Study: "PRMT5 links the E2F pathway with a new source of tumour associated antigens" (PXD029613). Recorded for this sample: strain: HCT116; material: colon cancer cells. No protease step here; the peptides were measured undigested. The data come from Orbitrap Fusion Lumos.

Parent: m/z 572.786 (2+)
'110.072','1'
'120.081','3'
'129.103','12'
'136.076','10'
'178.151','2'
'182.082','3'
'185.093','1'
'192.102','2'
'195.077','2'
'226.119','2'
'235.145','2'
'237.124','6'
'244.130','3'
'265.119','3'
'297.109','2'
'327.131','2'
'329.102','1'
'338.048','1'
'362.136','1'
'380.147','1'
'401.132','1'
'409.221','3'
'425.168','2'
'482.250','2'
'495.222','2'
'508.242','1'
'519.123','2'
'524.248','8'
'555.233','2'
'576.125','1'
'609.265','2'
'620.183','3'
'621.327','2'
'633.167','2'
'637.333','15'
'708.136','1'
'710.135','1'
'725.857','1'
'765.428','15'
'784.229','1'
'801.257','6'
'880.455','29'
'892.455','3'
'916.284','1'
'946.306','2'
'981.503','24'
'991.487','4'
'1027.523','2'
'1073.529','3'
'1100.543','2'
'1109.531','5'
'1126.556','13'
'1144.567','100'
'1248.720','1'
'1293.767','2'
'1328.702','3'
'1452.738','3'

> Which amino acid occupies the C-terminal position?
The residue is alanine (A).

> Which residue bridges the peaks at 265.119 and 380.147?
Gap: 115.028 | Match: aspartate (D) | Residue mass: 115.027

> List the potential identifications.
YTDKIDRYA
Certainty: high, 99%

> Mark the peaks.
136.076 is immonium Y, 237.124 is a2, 265.119 is b2, 362.136 is b3-H2O, 380.147 is b3, 409.221 is y3, 482.250 is y8-H2O++, 508.242 is b4, 524.248 is y4, 621.327 is b5, 637.333 is y5, 765.428 is y6, 880.455 is y7, 892.455 is b7, 981.503 is y8, 1144.567 is precursor